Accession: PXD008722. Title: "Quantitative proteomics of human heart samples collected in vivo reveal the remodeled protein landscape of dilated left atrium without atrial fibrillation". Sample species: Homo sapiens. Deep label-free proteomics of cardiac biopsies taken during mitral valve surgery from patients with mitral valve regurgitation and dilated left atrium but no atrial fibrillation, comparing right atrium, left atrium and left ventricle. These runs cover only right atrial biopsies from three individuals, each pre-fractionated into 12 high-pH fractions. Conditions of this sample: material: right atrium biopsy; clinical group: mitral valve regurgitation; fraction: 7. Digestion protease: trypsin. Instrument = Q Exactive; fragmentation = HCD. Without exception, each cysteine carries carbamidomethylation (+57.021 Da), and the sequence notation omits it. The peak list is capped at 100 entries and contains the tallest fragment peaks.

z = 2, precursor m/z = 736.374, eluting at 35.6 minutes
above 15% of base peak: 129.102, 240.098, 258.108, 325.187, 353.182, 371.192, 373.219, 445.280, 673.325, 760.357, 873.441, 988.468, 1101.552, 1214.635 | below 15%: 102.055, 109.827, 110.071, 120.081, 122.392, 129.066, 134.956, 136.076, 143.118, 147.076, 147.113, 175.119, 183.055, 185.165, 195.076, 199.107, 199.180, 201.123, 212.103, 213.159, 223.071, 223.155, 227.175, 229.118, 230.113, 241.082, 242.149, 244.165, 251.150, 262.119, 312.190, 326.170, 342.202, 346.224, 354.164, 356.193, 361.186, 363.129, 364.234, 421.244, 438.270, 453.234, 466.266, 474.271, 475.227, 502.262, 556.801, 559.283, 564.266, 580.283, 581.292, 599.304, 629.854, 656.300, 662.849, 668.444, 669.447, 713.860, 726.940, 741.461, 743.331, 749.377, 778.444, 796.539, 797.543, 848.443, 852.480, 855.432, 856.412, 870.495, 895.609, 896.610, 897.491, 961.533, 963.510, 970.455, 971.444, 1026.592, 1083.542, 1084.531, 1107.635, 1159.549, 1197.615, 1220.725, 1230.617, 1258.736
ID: EQLLDLSNGEPTR - 99%
Matched intensity: 70%; Bond coverage: 10 of 12; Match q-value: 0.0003; Source protein: Myocardial zonula adherens protein (MYZAP, P0CAP1); Position in protein: 53-65; Species: Homo sapiens
Annotation: 102.06 is a1 | 175.12 is y1 | 199.11 is int(PT) | 199.18 is int(LL-CO) | 201.12 is int(LS) | 227.18 is int(LL) | 229.12 is int(LD) | 230.11 is a2 | 240.10 is b2-H2O | 241.08 is b2-NH3 | 242.15 is int(QL) | 258.11 is b2 | 342.20 is int(LLD) | 353.18 is b3-H2O | 354.16 is b3-NH3 | 356.19 is y3-NH3 | 371.19 is b3 | 373.22 is y3 | 466.27 is b4-H2O | 502.26 is y4 | 559.28 is y5 | 581.29 is b5-H2O | 599.30 is b5 | 656.30 is y6-NH3 | 662.85 is y12-H2O²⁺ | 673.33 is y6 | 743.33 is y7-NH3 | 760.36 is y7 | 855.43 is y8-H2O | 856.41 is y8-NH3 | 873.44 is y8 | 970.46 is y9-H2O | 971.44 is y9-NH3 | 988.47 is y9 | 1083.54 is y10-H2O | 1084.53 is y10-NH3 | 1101.55 is y10 | 1197.62 is y11-NH3 | 1214.64 is y11